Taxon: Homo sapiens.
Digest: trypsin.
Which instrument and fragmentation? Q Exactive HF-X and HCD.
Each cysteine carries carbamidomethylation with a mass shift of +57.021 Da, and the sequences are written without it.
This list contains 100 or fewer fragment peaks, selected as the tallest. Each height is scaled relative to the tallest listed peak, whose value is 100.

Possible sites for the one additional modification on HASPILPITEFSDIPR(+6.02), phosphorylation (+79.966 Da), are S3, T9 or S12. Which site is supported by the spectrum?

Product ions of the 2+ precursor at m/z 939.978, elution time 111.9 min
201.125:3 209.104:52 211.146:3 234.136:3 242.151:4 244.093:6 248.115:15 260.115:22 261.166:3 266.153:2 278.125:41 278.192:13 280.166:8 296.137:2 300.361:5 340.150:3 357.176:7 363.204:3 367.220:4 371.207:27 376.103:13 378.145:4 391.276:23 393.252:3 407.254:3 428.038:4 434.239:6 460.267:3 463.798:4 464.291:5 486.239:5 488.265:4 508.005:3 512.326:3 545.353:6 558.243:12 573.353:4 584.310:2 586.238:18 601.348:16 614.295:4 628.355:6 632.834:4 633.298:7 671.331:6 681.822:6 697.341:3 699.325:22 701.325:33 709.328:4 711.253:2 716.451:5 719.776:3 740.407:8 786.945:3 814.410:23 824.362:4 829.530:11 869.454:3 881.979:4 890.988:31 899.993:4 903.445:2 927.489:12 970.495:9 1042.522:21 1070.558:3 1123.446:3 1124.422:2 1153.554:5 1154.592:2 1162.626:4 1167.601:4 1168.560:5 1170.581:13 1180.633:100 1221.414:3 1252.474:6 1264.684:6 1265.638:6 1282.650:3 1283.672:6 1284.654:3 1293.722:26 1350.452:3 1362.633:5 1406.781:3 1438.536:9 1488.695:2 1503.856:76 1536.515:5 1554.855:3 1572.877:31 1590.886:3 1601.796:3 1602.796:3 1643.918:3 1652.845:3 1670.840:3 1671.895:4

A modification at S3 accounts for y(10) at 1180.633, y(11) at 1293.722 and y(13) at 1503.856, whereas one at T9 does not. S3 accounts for y(10) at 1180.633, y(11) at 1293.722 and y(13) at 1503.856, which S12 cannot do. The modification is assigned to S3: HAS(+79.97)PILPITEFSDIPR(+6.02).

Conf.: 99%
Assigned peaks: 209.104 b(2); 211.146 internal-PI; 261.166 y(2)-NH3; 278.125 b(3)-H3PO4; 278.192 y(2); 376.103 b(3); 378.145 internal-S(+79.97)PI; 391.276 y(3); 488.265 b(5)-H3PO4; 558.243 a(5); 586.238 b(5); 601.348 b(6)-H3PO4; 671.331 a(6); 699.325 b(6); 740.407 y(6); 786.945 y(14)-H3PO4++; 869.454 y(7); 890.988 p-H3PO4++; 970.495 y(8); 1162.626 y(10)-H2O; 1180.633 y(10); 1293.722 y(11); 1488.695 b(13); 1503.856 y(13); 1572.877 y(14)-H3PO4; 1643.918 y(15)-H3PO4; 1652.845 y(14)-H2O; 1670.840 y(14)